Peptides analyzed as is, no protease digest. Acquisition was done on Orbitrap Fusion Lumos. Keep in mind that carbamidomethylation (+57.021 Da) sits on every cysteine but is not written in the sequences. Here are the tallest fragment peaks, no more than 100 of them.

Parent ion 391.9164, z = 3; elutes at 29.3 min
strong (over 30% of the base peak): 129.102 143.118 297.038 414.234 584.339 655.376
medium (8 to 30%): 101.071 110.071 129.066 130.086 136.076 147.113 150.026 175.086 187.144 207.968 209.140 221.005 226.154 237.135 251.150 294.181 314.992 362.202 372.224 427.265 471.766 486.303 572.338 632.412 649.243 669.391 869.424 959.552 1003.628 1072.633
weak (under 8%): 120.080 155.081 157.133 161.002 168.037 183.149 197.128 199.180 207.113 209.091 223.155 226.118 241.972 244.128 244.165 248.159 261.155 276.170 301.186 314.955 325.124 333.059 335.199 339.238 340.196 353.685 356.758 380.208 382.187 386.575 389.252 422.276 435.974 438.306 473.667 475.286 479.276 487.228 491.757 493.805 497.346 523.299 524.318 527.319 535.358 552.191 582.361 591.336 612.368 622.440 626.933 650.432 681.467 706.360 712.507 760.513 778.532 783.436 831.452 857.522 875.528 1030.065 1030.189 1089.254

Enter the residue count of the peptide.
10 residues.

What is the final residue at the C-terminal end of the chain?
That is lysine (K).

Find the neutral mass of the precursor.
1172.727 Da, from (m/z − 1.00728) × 3.

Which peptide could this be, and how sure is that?
GLKDKPLKFK (high, 99%)

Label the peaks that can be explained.
immonium F 120.080
y1-18 129.102
y1-17 130.086
a2 143.118
y1 147.113
y2-18 276.170
y2 294.181
b4 414.234
y3 422.276
y8-17^2 493.805
b5-18 524.318
y4 535.358
y5 632.412
y6 760.513
y7-18 857.522
y7 875.528
y8 1003.628

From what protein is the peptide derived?
Methyl-CpG-binding protein 2 (MECP2, P51608), residues 20 to 29.